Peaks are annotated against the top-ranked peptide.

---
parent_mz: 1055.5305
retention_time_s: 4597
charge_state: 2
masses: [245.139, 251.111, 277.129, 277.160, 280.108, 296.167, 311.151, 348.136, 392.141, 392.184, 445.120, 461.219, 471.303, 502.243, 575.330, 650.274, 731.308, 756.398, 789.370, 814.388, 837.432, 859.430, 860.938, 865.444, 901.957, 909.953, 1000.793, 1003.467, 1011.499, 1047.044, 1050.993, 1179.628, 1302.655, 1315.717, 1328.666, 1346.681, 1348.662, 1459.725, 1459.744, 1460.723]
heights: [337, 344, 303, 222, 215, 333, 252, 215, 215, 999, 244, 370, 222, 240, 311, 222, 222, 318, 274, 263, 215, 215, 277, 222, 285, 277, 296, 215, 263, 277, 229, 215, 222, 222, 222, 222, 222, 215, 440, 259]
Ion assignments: b3 = 392.184 | y9^2 = 502.243 | b14^2 = 859.430 | b15^2 = 909.953 | y9 = 1003.467 | b11-H2O = 1302.655 | y12-H2O = 1328.666 | y12 = 1346.681 | y13 = 1459.744
Proposed peptide: DYLMKILTERGYSFTTTA 60%
Neutral mass: 2109.046 Da

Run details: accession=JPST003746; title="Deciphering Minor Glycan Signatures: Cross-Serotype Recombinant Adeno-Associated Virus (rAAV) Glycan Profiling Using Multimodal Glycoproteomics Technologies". Experimental condition: organism: adeno-associated virus (recombinant vector); strain: AAV serotype 5; material: purified recombinant AAV vector preparation. Proteins were digested with Asp-N. Data were collected on timsTOF fleX MALDI-2.